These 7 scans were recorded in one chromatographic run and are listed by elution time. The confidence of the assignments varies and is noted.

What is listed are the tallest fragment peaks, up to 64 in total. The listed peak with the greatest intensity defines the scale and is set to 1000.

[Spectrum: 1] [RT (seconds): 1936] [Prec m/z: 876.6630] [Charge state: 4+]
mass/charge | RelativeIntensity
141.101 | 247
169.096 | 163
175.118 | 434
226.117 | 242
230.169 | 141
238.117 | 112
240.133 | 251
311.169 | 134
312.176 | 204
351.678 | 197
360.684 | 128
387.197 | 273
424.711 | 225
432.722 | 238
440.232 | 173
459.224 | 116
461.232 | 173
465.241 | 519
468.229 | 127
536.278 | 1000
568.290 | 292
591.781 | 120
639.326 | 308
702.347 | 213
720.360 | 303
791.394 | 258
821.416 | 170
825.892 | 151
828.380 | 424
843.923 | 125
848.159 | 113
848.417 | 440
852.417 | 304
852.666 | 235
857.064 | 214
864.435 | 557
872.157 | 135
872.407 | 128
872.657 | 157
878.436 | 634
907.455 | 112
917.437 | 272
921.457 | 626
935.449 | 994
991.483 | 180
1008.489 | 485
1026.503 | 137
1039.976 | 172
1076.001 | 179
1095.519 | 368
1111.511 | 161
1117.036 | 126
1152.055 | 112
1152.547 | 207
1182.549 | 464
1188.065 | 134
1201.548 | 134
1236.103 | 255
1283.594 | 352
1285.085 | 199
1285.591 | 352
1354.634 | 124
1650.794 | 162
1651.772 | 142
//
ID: (tmtpro)-C(cam)APSAGSPAAAVGRES(ph)PGAAATSSSGPQAQQHR (99%)
Fragment assignments:
536.278 b2
935.449 b7
878.436 b16-H3PO4 2+
921.457 y8
864.435 y7
465.241 b1
1008.489 y9
1182.549 y11
848.417 b6
175.118 y1
1095.519 y10
1283.594 y12
1285.591 y26 2+ iso1
639.326 y5
720.360 b4
568.290 y4
917.437 b7-H2O
791.394 b5
1236.103 y26-H3PO4 2+
240.133 PAA internal
141.101 AP-CO internal
226.117 PQ internal
432.722 y7 2+
857.064 y26 3+
702.347 b4-H2O
1152.547 y24-H3PO4 2+ iso1
312.176 y2
1285.085 y26 2+
461.232 y8 2+
440.232 y3
1039.976 b19 2+
169.096 AP internal
1650.794 y17
872.657 parent-NH3 4+ iso1
825.892 y17 2+
1026.503 b20-H3PO4 2+
872.157 parent-H2O 4+
311.169 PAAA internal
872.407 parent-NH3 4+
843.923 b15 2+
1354.634 y13
591.781 y11 2+
907.455 a7
1152.055 y24-H3PO4 2+

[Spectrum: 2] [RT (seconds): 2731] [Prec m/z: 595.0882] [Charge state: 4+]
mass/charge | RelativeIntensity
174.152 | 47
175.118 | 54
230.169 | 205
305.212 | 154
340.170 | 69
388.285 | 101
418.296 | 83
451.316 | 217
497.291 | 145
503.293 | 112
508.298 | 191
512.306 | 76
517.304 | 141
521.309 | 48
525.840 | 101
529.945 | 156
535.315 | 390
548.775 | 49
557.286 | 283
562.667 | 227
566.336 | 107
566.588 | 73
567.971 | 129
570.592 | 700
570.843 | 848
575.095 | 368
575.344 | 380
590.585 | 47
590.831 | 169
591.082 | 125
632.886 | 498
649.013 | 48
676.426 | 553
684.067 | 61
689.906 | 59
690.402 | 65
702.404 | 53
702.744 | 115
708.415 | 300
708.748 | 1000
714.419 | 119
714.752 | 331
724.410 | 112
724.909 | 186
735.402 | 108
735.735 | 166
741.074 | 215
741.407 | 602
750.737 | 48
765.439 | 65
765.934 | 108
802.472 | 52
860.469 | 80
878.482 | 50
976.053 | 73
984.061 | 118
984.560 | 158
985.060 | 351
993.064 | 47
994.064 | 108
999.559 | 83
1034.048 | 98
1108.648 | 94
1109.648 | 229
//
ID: (tmtpro)-LK(tmtpro)AEVDNRS(ph)PQK(tmtpro) (99%)
Fragment assignments:
570.843 parent-H3PO4 4+ iso1
570.592 parent-H3PO4 4+
676.426 y3
632.886 b6 2+
557.286 y6 2+
451.316 y1
508.298 y6-H3PO4 2+
590.831 parent-NH3 4+
305.212 cleaved tag
567.971 b9 3+
591.082 parent-NH3 4+ iso1
525.840 b4 2+
418.296 b1
512.306 b8 3+
690.402 b7 2+ iso1
689.906 b7 2+
802.472 b9-H3PO4 2+
548.775 y6-NH3 2+
590.585 parent-H2O 4+

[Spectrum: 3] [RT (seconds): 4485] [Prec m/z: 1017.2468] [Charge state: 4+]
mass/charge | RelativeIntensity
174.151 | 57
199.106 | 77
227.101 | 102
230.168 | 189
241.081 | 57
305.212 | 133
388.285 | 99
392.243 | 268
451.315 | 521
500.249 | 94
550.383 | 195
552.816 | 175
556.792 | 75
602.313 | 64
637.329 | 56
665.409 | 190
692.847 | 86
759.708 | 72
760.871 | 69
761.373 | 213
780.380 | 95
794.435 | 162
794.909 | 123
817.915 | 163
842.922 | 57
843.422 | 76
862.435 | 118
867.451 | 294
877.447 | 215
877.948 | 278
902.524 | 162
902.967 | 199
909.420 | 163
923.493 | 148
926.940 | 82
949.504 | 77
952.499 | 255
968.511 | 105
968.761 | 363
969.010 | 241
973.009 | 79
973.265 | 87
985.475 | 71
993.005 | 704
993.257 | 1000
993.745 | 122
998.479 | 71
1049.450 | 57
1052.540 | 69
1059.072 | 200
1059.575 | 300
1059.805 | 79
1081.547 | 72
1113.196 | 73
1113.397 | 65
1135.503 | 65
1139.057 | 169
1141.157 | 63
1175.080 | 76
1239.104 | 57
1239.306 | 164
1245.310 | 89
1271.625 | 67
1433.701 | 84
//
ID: (tmtpro)-SPQTLAPVGEDAMK(tmtpro)T(ph)PS(ph)PAAEDAREPEAK(tmtpro) (60%)
Fragment assignments:
451.315 y1
1059.575 b15-H3PO4 2+ iso1
877.948 y14-H3PO4 2+ iso1
392.243 b1
877.447 y14-H3PO4 2+
1059.072 b15-H3PO4 2+
552.816 y7 2+
902.524 b6
305.212 cleaved tag

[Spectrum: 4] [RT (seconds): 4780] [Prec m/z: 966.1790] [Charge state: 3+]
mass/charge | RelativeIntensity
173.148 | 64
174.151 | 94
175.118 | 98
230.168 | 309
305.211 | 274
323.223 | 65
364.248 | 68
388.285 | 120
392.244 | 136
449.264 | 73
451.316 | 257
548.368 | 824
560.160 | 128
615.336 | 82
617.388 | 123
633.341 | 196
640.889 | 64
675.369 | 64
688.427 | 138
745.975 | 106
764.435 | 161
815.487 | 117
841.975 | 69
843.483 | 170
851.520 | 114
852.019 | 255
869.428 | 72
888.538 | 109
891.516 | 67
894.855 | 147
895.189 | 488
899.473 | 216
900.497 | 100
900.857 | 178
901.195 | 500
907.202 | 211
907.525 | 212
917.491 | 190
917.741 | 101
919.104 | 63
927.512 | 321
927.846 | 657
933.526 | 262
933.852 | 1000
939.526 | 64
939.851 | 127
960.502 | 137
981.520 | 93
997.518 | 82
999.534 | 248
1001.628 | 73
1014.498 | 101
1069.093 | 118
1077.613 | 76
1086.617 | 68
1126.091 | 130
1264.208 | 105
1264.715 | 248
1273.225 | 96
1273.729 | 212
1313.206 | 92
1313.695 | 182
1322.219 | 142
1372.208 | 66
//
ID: (tmtpro)-SGPSPLSS(ph)PNGK(tmtpro)LTVAS(ph)PK(tmtpro) (85%); (tmtpro)-SGPSPLS(ph)SPNGK(tmtpro)LTVAS(ph)PK(tmtpro) (10%)
The doubt is over which residue is modified.
Fragment assignments (first sequence):
548.368 y2
305.211 cleaved tag
933.526 parent-H3PO4 3+
451.316 y1
999.534 b8-H3PO4
899.473 b12 2+
633.341 b4
843.483 b6
688.427 y4-H3PO4
960.502 parent-NH3 3+
392.244 b1
1126.091 b17-H3PO4 2+
617.388 y3-H3PO4
815.487 a6
851.520 y11-H3PO4 2+
888.538 y6-H3PO4
745.975 y9-H3PO4 2+
997.518 b14-H2O 2+
615.336 b4-H2O
1001.628 y7-H3PO4
449.264 b2
364.248 a1

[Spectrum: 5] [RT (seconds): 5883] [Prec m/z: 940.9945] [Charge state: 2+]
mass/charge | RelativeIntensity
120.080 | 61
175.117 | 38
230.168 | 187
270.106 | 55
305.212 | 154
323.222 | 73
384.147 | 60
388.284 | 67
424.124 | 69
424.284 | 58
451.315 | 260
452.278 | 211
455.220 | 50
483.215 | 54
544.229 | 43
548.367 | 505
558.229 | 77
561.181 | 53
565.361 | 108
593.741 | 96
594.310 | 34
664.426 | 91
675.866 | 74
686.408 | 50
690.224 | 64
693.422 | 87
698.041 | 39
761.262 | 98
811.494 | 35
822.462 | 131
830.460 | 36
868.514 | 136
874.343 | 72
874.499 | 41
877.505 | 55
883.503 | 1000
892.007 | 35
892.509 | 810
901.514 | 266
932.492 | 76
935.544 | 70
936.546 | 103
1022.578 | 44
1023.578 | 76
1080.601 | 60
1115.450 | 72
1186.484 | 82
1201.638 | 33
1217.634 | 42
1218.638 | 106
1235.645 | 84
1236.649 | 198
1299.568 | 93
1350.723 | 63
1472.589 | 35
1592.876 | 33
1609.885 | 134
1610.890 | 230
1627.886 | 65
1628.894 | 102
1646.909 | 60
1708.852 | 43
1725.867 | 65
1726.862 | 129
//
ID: (tmtpro)-FIQELSGSS(ph)PK(tmtpro) (80%); (tmtpro)-FIQELSGS(ph)SPK(tmtpro) (15%)
The doubt is over which residue is modified.
Fragment assignments (first sequence):
548.367 y2
451.315 y1
452.278 b1
305.212 cleaved tag
822.462 b4
565.361 b2
693.422 b3
1235.645 b9-H3PO4
935.544 b5
120.080 imm. F
424.284 a1
1022.578 b6
892.007 parent-H3PO4 2+

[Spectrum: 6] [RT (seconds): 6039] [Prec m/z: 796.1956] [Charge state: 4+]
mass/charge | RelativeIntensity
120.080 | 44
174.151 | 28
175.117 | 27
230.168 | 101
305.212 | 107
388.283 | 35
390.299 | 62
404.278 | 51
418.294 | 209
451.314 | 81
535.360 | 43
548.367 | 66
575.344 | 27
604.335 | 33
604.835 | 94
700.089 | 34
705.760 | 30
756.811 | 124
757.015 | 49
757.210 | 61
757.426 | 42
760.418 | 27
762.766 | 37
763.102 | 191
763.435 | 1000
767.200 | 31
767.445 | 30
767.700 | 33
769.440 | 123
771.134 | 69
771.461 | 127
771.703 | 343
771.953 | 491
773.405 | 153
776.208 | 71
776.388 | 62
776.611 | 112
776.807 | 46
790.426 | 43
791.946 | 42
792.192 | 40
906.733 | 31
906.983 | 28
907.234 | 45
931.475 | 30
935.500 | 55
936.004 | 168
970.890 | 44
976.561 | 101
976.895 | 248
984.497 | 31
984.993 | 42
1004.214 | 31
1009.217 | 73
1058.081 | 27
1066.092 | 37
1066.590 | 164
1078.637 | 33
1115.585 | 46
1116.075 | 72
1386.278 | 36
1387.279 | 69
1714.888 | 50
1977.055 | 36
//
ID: (tmtpro)-VGNES(ph)PVQELK(tmtpro)QDVSK(tmtpro)K(tmtpro) (90%)
Fragment assignments:
771.953 parent-H3PO4 4+ iso1
771.703 parent-H3PO4 4+
773.405 b5-H3PO4
305.212 cleaved tag
451.314 y1
771.134 y12 3+
935.500 b11 2+
404.278 b1
535.360 y4 2+
791.946 parent-NH3 4+
792.192 parent-NH3 4+ iso1
705.760 y10 3+
575.344 b3

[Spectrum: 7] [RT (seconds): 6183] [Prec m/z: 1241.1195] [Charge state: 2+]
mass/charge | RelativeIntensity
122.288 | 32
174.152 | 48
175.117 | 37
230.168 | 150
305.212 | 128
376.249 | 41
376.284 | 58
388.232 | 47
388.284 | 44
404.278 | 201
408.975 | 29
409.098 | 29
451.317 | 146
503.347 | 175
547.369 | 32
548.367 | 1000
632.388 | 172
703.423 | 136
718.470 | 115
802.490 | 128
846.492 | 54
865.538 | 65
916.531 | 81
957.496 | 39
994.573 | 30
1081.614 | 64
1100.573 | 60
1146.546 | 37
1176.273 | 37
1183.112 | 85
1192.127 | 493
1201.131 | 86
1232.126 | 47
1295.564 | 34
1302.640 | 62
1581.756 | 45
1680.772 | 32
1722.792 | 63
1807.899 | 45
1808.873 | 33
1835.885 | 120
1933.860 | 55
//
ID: (tmtpro)-VVEAVNS(ph)DSDSEFGIPK(tmtpro) (75%); (tmtpro)-VVEAVNSDS(ph)DSEFGIPK(tmtpro) (20%)
The doubt is over which residue is modified.
Fragment assignments (first sequence):
548.367 y2
1192.127 parent-H3PO4 2+
404.278 b1
503.347 b2
632.388 b3
451.317 y1
703.423 b4
305.212 cleaved tag
802.490 b5
1835.885 b15-H3PO4
718.470 y4
916.531 b6
865.538 y5
1081.614 y7
1722.792 b14-H3PO4
1302.640 b10-H3PO4
1100.573 b8-H3PO4
376.284 a1
1933.860 b15
1581.756 y12-H3PO4
994.573 y6

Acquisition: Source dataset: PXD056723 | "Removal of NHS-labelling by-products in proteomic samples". Species listed for the study: Homo sapiens and Bos taurus. Experimental condition: strain: Expi293; material: cell line tryptic peptides; treatment: pooled quench conditions; extract: phosphopeptide enriched (Zr IMAC); pooled channels: Tris, hydroxylamine, methylamine quench. The proteins were cleaved with trypsin. Fragmentation by HCD; spectra measured on Orbitrap Ascend.